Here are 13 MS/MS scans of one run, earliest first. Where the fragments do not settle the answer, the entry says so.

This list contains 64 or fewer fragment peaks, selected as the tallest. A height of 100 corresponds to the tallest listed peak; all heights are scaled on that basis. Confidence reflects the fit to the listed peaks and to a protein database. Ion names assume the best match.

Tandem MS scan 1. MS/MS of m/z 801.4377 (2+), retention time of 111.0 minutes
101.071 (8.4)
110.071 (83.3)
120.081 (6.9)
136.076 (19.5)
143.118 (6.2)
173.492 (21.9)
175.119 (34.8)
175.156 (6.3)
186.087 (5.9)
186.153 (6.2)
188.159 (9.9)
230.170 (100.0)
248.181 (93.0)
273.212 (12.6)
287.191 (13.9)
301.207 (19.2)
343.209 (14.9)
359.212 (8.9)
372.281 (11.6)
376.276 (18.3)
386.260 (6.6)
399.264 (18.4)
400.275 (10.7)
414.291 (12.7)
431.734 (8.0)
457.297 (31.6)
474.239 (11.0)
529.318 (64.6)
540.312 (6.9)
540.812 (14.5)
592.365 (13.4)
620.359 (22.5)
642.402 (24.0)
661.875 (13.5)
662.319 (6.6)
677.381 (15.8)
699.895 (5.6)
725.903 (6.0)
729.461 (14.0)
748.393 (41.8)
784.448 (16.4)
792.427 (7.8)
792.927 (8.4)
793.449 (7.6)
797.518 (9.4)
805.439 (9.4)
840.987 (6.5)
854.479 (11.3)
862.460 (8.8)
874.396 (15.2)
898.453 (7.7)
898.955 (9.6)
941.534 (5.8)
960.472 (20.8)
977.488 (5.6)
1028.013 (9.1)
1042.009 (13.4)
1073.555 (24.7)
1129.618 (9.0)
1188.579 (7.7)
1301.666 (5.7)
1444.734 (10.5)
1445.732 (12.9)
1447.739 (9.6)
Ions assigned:
175.12 → y1
230.17 → tag ion
273.21 → a1
301.21 → b1
414.29 → b2
529.32 → b3
642.40 → b4
748.39 → y8
792.43 → parent-H2O²⁺
792.93 → parent-NH3²⁺
854.48 → b6
960.47 → y10
1073.56 → y11
1188.58 → y12
1301.67 → y13
Proposed sequence: [+229.1629]-AIDLPN[+0.9840]GASLSSAR
Certainty: very likely
Next best: none close
Mods: a TMT 6/10/11-plex tag on the N-terminus and deamidation on N6
Precursor error: -0.9 ppm
Bonds covered: 6 of 13
Neutral mass: 1600.861 Da

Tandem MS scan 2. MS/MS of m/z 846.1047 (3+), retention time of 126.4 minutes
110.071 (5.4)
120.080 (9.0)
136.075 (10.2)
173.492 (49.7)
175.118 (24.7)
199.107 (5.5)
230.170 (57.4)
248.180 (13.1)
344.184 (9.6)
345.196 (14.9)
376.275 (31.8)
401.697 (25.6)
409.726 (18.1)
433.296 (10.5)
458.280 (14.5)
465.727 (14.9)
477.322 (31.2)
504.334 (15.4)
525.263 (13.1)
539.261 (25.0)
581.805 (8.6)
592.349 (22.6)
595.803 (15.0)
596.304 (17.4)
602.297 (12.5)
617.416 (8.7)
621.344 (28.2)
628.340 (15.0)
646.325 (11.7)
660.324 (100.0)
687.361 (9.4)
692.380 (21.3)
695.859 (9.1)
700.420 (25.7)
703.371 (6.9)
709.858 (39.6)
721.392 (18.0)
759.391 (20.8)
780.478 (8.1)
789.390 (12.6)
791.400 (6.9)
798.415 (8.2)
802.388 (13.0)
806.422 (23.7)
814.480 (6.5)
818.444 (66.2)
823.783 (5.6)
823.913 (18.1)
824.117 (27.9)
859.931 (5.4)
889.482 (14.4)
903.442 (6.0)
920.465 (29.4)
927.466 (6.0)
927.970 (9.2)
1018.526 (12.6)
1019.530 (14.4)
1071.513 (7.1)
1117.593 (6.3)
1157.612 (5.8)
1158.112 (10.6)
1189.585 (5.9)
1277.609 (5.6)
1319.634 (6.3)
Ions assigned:
120.08 → imm(F)
230.17 → tag ion
344.18 → b4²⁺
376.28 → y1
401.70 → b5²⁺
409.73 → y5²⁺
465.73 → b6²⁺
477.32 → y2
539.26 → b7²⁺
592.35 → y3
595.80 → b8²⁺
596.30 → b8²⁺+i
660.32 → b9²⁺
687.36 → b4
709.86 → b10²⁺
721.39 → y4
759.39 → b11²⁺
802.39 → b5
818.44 → y5
823.91 → b12²⁺
889.48 → y6
1018.53 → y7
1019.53 → y7+i
1071.51 → b17-H2O²⁺
1117.59 → y8
1319.63 → b9
Proposed sequence: [+229.1629]-REGDDQFLEVVEAPEDTK[+229.1629] isolated at M+1
Certainty: near certain
Next best: none close
Mods: a TMT 6/10/11-plex tag on the N-terminus and a TMT 6/10/11-plex tag on K18
Bonds covered: 14 of 17
Neutral mass: 2535.292 Da (M+1 peak)

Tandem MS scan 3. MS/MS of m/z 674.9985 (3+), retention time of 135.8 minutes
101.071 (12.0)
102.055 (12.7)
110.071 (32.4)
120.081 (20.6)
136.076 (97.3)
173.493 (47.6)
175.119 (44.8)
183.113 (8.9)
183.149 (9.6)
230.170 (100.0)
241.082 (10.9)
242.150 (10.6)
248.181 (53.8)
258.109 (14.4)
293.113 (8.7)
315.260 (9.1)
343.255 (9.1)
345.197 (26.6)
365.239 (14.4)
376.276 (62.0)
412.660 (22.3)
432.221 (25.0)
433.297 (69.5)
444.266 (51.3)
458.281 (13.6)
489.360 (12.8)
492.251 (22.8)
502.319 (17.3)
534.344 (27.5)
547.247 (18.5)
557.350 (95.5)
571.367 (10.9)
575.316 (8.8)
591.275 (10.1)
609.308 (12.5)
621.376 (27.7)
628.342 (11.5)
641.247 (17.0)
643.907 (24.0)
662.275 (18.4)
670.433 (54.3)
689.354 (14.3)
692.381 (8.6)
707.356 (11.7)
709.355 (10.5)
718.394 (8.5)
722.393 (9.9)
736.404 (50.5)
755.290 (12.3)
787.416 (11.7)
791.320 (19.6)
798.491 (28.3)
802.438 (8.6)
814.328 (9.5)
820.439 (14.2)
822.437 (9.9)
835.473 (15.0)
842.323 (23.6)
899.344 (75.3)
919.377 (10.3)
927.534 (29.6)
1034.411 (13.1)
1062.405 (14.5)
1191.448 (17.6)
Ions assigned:
101.07 → imm(Q)
102.06 → imm(E)
175.12 → y1
230.17 → tag ion
345.20 → b1
432.22 → y4-CH4SO
444.27 → b2
547.25 → y5-CH4SO
557.35 → b3
662.28 → y6-CH4SO
670.43 → b4
791.32 → y7-CH4SO
798.49 → b5
919.38 → y8-CH4SO
927.53 → b6
Proposed sequence: [+229.1629]-DVILQELQEN[+0.9840]DSSM[+15.9949]R
Certainty: likely
Next best: [+229.1629]-DVILQELQ[+0.9840]ENDSSM[+15.9949]R [long shot]
Protein's organism: Sus scrofa
Neutral mass: 2021.974 Da

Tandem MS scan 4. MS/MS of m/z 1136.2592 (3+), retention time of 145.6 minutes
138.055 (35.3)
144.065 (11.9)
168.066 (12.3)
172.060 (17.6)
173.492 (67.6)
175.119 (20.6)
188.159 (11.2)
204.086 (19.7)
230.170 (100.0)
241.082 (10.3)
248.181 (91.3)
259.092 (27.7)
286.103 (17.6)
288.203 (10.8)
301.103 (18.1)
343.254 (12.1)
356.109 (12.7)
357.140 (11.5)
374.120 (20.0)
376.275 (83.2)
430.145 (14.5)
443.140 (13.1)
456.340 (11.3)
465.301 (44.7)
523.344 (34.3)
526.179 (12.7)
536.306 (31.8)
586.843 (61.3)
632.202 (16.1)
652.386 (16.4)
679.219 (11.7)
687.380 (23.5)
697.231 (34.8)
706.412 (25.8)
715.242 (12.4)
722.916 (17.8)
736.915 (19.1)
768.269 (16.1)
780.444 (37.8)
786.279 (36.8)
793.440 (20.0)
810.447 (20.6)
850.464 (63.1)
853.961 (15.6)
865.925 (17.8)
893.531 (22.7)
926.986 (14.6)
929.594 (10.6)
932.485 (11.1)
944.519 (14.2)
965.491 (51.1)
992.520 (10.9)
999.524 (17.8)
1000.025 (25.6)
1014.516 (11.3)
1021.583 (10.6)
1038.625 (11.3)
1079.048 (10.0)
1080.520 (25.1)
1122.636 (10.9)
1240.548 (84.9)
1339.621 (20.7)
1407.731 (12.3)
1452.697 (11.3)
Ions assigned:
230.17 → tag ion
376.28 → y1
465.30 → b4²⁺
523.34 → y2
652.39 → y3
780.44 → y4
893.53 → y5
929.59 → b4
1014.52 → b14²⁺
1021.58 → y6
1079.05 → b15²⁺
1122.64 → y7
Proposed sequence: [+229.1629]-K[+229.1629]RADGANS[+27.9949]NVFSM[+15.9949]FEQTQIQEFK[+229.1629]
Certainty: long shot
Next best: [+229.1629]-K[+229.1629]RADGANSNVFS[+27.9949]M[+15.9949]FEQTQIQEFK[+229.1629] [long shot]
Neutral mass: 3405.756 Da

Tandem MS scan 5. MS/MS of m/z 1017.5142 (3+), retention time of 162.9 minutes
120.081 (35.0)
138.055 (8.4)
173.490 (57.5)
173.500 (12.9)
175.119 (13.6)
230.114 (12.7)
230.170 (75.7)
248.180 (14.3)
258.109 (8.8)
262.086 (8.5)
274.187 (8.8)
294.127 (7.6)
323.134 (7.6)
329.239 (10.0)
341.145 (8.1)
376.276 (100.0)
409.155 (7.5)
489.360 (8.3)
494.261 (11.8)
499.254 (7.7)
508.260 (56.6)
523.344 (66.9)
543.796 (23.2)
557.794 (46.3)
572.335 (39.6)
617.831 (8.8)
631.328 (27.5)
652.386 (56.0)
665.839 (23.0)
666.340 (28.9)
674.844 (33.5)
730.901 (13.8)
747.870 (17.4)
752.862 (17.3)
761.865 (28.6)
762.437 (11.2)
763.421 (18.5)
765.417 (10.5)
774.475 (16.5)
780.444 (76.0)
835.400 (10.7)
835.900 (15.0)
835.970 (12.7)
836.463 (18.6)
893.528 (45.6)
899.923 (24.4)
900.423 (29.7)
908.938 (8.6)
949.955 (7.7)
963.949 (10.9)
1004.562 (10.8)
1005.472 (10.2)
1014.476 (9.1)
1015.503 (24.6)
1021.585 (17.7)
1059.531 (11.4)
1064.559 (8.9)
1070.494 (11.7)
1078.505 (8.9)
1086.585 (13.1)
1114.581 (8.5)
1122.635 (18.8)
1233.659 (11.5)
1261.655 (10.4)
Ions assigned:
120.08 → imm(F)
230.17 → tag ion
258.11 → AEG internal
376.28 → y1
499.25 → QIQE internal
523.34 → y2
617.83 → y8-NH3²⁺
652.39 → y3
674.84 → y9-H2O²⁺
762.44 → y4-H2O
763.42 → y4-NH3
780.44 → y4
893.53 → y5
900.42 → b15²⁺
1004.56 → y6-NH3
1021.59 → y6
1070.49 → b18-H2O²⁺
1122.64 → y7
1233.66 → y8-H2O
Proposed sequence: [+229.1629]-RAAAEGSSNVFSMFDQ[+0.9840]TQIQEFK[+229.1629]
Certainty: toss-up
Next best: [+229.1629]-RAAAEGSSNVFSMFDQTQIQEFK[+229.1629] isolated at M+1 [long shot]; [+229.1629]-RAAAEGSSN[+0.9840]VFSMFDQTQIQEFK[+229.1629] [long shot]
Neutral mass: 3049.521 Da

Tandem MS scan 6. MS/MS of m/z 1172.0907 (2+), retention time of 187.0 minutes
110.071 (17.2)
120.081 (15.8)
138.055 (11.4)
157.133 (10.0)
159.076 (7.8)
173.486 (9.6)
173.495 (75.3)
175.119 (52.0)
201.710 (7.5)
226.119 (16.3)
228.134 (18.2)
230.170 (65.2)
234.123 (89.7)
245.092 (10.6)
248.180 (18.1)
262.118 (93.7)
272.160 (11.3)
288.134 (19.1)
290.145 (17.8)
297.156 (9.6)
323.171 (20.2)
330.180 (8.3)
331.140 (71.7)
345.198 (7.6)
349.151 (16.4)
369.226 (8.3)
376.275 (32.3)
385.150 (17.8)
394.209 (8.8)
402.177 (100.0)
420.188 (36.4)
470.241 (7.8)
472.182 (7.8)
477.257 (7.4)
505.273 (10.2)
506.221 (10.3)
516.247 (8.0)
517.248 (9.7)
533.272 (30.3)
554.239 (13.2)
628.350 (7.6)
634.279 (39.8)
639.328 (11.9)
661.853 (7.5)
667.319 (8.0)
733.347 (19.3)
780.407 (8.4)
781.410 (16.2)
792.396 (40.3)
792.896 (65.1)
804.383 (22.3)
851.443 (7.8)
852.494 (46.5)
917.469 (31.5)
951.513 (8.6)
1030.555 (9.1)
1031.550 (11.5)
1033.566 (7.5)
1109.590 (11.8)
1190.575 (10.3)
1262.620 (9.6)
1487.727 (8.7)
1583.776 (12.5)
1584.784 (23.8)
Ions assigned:
120.08 → imm(F)
159.08 → SA internal
175.12 → y1
226.12 → PQ internal
228.13 → IN internal
234.12 → a2
245.09 → b2-NH3
262.12 → b2
272.16 → SAI internal
290.15 → y2
297.16 → PQA internal
323.17 → PPQ internal
331.14 → b3-H2O
349.15 → b3
394.21 → PPQA internal
402.18 → b4-H2O
420.19 → b4
505.27 → a5
506.22 → y4
516.25 → b5-NH3
533.27 → b5
554.24 → PPQAC[+57.0215] internal
628.35 → b6-H2O
634.28 → y6
667.32 → PPQAC[+57.0215]I internal
733.35 → y7
792.40 → y15²⁺
792.90 → y15²⁺+i
804.38 → y8
917.47 → y9
1030.56 → y10
1031.55 → y10+i
1190.58 → y11
1583.78 → y15
1584.78 → y15+i
Proposed sequence: NFSAIINPPQAC[+57.0215]ILAVGASEDR
Certainty: near certain
Next best: none close
Mods: carbamidomethylation on C12
Precursor error: -0.9 ppm
Bonds covered: 14 of 21
Neutral mass: 2342.167 Da

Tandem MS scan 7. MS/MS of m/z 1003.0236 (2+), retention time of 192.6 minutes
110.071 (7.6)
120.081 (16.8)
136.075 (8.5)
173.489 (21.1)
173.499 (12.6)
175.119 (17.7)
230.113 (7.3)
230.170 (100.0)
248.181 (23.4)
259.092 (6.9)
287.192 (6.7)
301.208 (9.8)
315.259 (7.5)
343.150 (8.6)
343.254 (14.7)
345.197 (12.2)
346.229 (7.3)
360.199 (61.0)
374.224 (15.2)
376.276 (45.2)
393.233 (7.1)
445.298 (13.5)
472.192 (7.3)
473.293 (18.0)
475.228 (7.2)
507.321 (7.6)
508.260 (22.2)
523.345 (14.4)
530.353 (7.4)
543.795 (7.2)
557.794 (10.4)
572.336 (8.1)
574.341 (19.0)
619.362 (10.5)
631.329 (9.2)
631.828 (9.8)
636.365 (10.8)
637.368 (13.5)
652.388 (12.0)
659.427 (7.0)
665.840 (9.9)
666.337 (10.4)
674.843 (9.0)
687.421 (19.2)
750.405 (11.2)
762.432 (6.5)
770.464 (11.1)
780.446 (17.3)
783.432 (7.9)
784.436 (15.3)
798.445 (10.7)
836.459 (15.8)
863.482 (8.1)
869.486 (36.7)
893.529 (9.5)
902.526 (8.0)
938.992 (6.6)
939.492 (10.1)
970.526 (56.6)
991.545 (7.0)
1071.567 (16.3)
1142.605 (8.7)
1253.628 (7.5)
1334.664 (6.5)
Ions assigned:
175.12 → y1
230.17 → tag ion
287.19 → b1
346.23 → a2
360.20 → y4
374.22 → b2
445.30 → a3
473.29 → b3
475.23 → y5
574.34 → b4
659.43 → a5
687.42 → b5
770.46 → b6-CH4SO
798.45 → y8
869.49 → y9
970.53 → parent-CH4SO²⁺
1071.57 → b8-CH4SO
1142.61 → b9-CH4SO
1253.63 → y12-CH4SO
Proposed sequence: [+229.1629]-GSVTLM[+15.9949]WDAPLLDGGAR isolated at M+1
Certainty: near certain
Next best: none close
Mods: a TMT 6/10/11-plex tag on the N-terminus and oxidation on M6
Bonds covered: 10 of 16
Neutral mass: 2004.033 Da (M+1 peak)

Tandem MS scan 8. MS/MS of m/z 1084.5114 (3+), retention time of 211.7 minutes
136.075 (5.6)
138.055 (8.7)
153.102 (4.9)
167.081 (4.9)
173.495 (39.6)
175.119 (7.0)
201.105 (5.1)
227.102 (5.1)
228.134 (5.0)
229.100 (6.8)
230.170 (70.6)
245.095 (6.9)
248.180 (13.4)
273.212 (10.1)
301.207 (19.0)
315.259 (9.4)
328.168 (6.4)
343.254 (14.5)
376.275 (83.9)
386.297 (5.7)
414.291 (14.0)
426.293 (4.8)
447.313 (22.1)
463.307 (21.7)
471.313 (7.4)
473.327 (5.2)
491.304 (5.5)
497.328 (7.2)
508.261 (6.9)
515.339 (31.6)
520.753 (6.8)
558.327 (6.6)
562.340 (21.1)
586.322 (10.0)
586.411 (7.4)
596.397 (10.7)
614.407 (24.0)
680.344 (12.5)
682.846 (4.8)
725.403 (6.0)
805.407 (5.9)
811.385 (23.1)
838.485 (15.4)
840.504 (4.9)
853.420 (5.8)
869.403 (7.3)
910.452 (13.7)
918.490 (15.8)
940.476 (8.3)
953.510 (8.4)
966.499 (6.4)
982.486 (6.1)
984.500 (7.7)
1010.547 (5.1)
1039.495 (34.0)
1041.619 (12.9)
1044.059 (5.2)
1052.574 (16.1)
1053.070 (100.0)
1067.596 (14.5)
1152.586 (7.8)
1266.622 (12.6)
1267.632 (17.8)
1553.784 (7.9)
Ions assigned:
136.08 → imm(Y)
228.13 → GAV internal
230.17 → tag ion
328.17 → PMV internal
376.28 → y1
447.31 → y2
508.26 → b2
562.34 → y3
680.34 → b4
805.41 → y5-CH4SO
811.39 → b5
869.40 → y5
910.45 → b6
918.49 → y6-CH4SO
982.49 → y6
1039.50 → b7
1152.59 → b8
1266.62 → b9
1267.63 → b9+i
Proposed sequence: [+229.1629]-YDATMVEINPMVEDSDGAVLC[+57.0215]M[+15.9949]DAK[+229.1629] isolated at M+3
Certainty: toss-up
Next best: [+229.1629]-YDATMVEINPM[+15.9949]VEDSDGAVLC[+57.0215]MDAK[+229.1629] isolated at M+3 [toss-up]; [+229.1629]-YDATMVEINP[+15.9949]MVEDSDGAVLC[+57.0215]MDAK[+229.1629] isolated at M+3 [long shot]
Protein's organism: Sus scrofa
Neutral mass: 3250.512 Da (M+3 peak)

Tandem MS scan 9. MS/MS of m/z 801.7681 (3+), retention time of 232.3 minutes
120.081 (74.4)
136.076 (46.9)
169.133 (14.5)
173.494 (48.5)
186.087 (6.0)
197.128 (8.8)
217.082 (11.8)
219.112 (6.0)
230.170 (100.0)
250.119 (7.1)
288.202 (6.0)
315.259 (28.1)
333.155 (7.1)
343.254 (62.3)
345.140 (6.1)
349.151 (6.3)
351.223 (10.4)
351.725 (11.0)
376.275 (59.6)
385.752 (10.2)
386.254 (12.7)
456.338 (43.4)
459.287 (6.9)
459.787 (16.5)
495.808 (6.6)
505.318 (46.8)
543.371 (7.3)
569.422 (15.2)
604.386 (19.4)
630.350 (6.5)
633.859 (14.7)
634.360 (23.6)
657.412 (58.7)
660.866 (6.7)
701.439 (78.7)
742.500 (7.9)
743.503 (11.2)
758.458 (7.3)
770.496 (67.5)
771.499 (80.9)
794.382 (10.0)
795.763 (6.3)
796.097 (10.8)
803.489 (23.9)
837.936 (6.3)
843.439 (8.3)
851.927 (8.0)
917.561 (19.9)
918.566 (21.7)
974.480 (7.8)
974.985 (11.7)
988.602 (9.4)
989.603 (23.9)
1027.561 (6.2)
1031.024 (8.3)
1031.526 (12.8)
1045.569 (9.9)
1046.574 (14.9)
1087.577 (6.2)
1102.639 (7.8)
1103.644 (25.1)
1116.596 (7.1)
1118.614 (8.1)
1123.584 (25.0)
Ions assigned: nothing assigned
Proposed sequence: none found
Neutral mass: 2402.282 Da

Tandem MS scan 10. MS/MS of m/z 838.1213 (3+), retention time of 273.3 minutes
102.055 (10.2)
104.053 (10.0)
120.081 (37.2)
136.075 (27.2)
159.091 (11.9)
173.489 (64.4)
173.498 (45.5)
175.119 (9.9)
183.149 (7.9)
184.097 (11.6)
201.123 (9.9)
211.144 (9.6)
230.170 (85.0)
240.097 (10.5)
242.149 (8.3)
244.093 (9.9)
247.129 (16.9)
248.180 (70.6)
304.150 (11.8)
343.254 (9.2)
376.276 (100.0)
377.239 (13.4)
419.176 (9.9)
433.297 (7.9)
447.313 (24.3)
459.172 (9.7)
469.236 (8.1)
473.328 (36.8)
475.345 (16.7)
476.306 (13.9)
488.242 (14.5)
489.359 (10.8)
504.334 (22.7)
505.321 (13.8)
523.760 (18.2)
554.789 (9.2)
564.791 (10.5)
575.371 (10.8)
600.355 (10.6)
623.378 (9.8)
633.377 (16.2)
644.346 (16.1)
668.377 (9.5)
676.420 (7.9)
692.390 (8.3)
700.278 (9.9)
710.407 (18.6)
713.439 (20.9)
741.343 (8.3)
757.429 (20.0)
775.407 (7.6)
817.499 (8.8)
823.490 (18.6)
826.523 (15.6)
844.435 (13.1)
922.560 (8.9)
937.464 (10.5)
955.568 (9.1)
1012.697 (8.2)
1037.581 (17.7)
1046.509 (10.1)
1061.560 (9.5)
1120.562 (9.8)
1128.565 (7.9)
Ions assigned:
102.06 → imm(E)
104.05 → imm(M)
136.08 → imm(Y)
159.09 → imm(W)
230.17 → tag ion
376.28 → y1
475.35 → y2
741.34 → b5
937.46 → b7
Proposed sequence: [+229.1629]-YM[+15.9949]GSGPVVAMVWEGLNVVK[+229.1629] isolated at M+2
Certainty: long shot
Next best: [+229.1629]-YM[+15.9949]GSGPVVAMVWEGLN[+0.9840]VVK[+229.1629] isolated at M+1 [long shot]
Neutral mass: 2511.342 Da (M+2 peak)

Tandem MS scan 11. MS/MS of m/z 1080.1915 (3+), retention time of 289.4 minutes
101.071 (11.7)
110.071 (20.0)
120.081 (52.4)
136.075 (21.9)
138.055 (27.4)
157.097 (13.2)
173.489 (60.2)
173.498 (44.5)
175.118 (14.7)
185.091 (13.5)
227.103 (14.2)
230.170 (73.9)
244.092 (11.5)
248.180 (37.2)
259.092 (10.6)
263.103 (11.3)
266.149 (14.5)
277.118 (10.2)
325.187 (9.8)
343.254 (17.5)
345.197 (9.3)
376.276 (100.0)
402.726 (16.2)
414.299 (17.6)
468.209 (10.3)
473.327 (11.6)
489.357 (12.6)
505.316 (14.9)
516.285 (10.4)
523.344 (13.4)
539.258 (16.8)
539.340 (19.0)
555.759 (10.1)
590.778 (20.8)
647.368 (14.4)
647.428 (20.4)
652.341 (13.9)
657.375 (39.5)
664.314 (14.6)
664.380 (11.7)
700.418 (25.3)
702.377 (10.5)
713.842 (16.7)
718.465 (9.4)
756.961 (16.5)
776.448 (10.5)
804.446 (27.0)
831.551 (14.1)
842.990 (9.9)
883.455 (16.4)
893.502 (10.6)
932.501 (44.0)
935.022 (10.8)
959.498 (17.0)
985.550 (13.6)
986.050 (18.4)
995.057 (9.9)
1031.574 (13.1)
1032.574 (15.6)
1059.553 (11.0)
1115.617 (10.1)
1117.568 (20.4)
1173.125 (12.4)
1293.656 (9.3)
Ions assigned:
101.07 → imm(Q)
120.08 → imm(F)
136.08 → imm(Y)
175.12 → y1
230.17 → tag ion
343.25 → b1
539.26 → y4
555.76 → y9-NH3²⁺
652.34 → y5
657.38 → b4
776.45 → a5
804.45 → b5
932.50 → b6
1031.57 → b7
1032.57 → b7+i
1293.66 → b9
Proposed sequence: [+229.1629]-IAENFQVFDFELSPEDM[+15.9949]NTLLSYNR isolated at M+1
Certainty: very likely
Next best: none close
Mods: a TMT 6/10/11-plex tag on the N-terminus and oxidation on M17
Bonds covered: 9 of 24
Neutral mass: 3237.553 Da (M+1 peak)

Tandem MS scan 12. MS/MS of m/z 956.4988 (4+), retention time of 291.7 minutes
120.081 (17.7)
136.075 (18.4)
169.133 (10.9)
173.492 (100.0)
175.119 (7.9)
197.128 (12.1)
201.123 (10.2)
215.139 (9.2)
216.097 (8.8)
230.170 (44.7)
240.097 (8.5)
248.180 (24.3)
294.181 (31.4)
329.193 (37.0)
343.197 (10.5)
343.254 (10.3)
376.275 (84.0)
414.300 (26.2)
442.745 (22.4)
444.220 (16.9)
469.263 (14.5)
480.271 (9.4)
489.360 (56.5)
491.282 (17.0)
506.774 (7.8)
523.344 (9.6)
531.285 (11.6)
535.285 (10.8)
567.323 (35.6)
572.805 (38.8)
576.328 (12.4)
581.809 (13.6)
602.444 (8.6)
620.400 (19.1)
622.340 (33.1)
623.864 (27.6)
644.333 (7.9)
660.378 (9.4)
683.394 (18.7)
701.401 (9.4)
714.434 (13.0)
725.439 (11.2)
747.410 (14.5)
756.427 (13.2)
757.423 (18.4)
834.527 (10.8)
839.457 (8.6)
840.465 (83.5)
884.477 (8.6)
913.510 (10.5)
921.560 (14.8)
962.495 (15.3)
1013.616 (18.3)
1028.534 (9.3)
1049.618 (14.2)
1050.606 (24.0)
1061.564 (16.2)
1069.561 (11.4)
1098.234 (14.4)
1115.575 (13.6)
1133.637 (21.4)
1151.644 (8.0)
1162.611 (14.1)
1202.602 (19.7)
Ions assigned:
230.17 → tag ion
660.38 → b4
747.41 → b5
962.50 → b7
1061.56 → b8
1162.61 → b9
Proposed sequence: [+229.1629]-TSELSSQVTVVAEQLQSTIM[+15.9949]LK[+229.1629]QDMPAPEST
Certainty: long shot
Next best: [+229.1629]-TSELSSQVTVVAEQLQSTIMLK[+229.1629]QDM[+15.9949]PAPEST [long shot]
Neutral mass: 3821.966 Da

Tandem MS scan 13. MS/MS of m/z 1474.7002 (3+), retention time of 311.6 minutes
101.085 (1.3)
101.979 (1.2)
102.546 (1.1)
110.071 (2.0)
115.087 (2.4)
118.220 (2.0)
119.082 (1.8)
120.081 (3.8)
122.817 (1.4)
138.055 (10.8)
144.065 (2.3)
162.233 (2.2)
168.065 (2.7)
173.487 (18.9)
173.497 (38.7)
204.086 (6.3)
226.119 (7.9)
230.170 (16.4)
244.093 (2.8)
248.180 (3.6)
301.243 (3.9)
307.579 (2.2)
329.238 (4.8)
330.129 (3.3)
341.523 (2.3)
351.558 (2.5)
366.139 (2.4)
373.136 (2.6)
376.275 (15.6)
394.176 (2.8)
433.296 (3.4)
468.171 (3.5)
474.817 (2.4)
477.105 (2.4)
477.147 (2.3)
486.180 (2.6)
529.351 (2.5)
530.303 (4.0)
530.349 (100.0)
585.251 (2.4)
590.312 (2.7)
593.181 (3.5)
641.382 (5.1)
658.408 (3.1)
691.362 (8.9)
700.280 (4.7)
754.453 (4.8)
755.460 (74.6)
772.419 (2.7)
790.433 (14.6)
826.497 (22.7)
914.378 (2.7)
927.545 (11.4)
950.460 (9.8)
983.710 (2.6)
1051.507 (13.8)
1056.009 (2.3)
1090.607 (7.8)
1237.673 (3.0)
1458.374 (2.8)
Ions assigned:
120.08 → imm(F)
226.12 → PQ internal
230.17 → tag ion
244.09 → EN internal
301.24 → a1
329.24 → b1
330.13 → DVD internal
373.14 → ENE internal
376.28 → y1
433.30 → y2
486.18 → PDGSE internal
530.35 → y3
585.25 → PDGSEV internal
590.31 → b3
641.38 → y4-NH3
658.41 → y4
691.36 → b4
755.46 → y5
772.42 → b5-H2O
790.43 → b5
826.50 → y6
927.55 → y7
950.46 → b6
1051.51 → b7
1056.01 → y17-H2O²⁺
1090.61 → y8
1237.67 → y9
Proposed sequence: [+229.1629]-VTC[+57.0215]TVC[+57.0215]TPDGSEVDVDVVENEDGTFDIFYTAPQPGK[+229.1629] isolated at M+2
Certainty: very likely
Next best: none close
Mods: a TMT 6/10/11-plex tag on the N-terminus, carbamidomethylation on C3, carbamidomethylation on C6 and a TMT 6/10/11-plex tag on K36
Bonds covered: 15 of 35
Protein's organism: Sus scrofa
Neutral mass: 4421.079 Da (M+2 peak)

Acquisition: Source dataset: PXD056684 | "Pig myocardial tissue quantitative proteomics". Source organism: Sus scrofa domesticus. Myocardial proteins were digested with trypsin on 30K filters and labelled with TMT10plex. Peptides were separated on a 50 cm C18 nano-column with a 300 min gradient and analysed on an Orbitrap Fusion by DDA with HCD fragmentation. The sample: strain: Large White; material: myocardial tissue. Digestion protease: trypsin. Acquired on Orbitrap Fusion with HCD.